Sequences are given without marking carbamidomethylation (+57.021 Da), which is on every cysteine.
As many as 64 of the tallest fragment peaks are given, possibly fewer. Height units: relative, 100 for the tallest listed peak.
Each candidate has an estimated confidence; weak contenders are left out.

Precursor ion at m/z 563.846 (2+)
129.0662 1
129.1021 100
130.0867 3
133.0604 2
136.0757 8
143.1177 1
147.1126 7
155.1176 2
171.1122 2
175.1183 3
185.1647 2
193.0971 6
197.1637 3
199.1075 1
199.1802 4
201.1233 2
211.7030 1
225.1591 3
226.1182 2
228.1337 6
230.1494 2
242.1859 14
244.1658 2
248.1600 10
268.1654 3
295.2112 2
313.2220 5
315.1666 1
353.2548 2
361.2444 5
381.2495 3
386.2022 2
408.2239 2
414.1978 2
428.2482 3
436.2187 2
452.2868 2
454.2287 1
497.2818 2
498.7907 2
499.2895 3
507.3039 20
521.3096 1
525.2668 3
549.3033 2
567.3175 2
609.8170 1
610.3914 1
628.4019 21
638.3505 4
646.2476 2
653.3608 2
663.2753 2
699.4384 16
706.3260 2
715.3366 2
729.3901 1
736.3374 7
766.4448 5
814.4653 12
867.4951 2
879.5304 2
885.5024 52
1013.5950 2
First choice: LKADAPGLITK (99%)
PTMs: none
Calculated monoisotopic mass: 1125.6758 Da
Explained intensity: 78%
Backbone bonds with an ion: 9 of 10
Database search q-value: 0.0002
Residues the ladder does not order: P6-G7
Labelled peaks: 129.1021 = y1-H2O, 130.0867 = y1-NH3, 143.1177 = internal-GL-CO, 147.1126 = y1, 171.1122 = internal-GL, 225.1591 = b2-NH3, 226.1182 = internal-APG, 230.1494 = y2-H2O, 242.1859 = b2, 248.1600 = y2, 268.1654 = internal-PGL, 295.2112 = b3-H2O, 313.2220 = b3, 315.1666 = internal-KAD, 361.2444 = y3, 381.2495 = internal-PGLI, 386.2022 = internal-KADA, 428.2482 = b4, 498.7907 = y10-NH3²⁺, 499.2895 = b5, 507.3039 = y10²⁺, 610.3914 = y6-H2O, 628.4019 = y6, 653.3608 = b7, 699.4384 = y7, 766.4448 = b8, 814.4653 = y8, 867.4951 = y9-H2O, 879.5304 = b9, 885.5024 = y9, 1013.5950 = y10

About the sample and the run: The sample was sourced from Arabidopsis thaliana. The enzyme used for digestion was trypsin. Recorded with HCD fragmentation (instrument: Q Exactive).